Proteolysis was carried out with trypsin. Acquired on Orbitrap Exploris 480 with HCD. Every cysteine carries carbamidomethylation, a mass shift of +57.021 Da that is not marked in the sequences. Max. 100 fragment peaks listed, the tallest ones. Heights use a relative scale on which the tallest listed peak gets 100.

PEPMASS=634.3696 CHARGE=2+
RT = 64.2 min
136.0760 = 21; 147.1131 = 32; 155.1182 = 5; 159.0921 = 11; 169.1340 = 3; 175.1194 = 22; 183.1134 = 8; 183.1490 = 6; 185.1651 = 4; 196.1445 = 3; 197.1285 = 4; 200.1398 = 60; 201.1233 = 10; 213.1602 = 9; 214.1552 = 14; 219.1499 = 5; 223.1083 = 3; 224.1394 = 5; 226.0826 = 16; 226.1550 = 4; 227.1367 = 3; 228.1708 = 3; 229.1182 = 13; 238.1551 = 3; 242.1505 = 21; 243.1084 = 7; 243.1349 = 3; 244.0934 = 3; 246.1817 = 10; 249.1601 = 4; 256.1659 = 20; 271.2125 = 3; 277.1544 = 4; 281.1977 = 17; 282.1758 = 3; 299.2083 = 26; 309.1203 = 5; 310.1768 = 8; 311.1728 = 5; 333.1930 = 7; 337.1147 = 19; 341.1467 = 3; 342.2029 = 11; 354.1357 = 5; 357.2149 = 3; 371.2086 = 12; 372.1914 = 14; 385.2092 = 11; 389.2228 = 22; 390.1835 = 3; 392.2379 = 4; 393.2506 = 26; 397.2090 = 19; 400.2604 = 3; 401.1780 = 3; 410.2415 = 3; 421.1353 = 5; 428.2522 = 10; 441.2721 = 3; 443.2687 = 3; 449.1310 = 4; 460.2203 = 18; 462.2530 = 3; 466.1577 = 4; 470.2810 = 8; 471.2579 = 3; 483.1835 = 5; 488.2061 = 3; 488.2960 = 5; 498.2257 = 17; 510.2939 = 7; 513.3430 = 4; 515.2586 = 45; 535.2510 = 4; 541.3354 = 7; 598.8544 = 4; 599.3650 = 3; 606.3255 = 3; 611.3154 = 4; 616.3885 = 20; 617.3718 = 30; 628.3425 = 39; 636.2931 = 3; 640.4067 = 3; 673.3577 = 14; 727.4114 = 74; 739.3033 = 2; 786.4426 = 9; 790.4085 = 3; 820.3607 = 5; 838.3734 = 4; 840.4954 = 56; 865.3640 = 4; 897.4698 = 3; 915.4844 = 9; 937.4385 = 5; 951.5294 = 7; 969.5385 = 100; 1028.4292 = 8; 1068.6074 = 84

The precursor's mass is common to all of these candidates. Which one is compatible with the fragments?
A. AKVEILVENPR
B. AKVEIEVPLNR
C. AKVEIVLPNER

C: AKVEIVLPNER. b and y ions matched in the spectrum: 11 for A, 10 for B and 13 for C.

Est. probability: 99%
Peak labels: 175.1194 y1; 183.1134 b2-NH3; 185.1651 IV-CO internal; 200.1398 b2; 201.1233 VE-CO internal; 213.1602 IV internal; 226.0826 NE-H2O internal; 228.1708 KV internal; 229.1182 VE internal; 243.1349 EI internal; 244.0934 NE internal; 271.2125 a3; 281.1977 b3-H2O; 299.2083 b3; 341.1467 PNE internal; 342.2029 VEI internal; 357.2149 KVE internal; 401.1780 y3-NH3; 410.2415 b4-H2O; 428.2522 b4; 441.2721 VEIV internal; 513.3430 a5; 515.2586 y4; 541.3354 b5; 598.8544 y10^2+; 611.3154 y5-NH3; 628.3425 y5; 640.4067 b6; 727.4114 y6; 840.4954 y7; 951.5294 y8-H2O; 969.5385 y8; 1068.6074 y9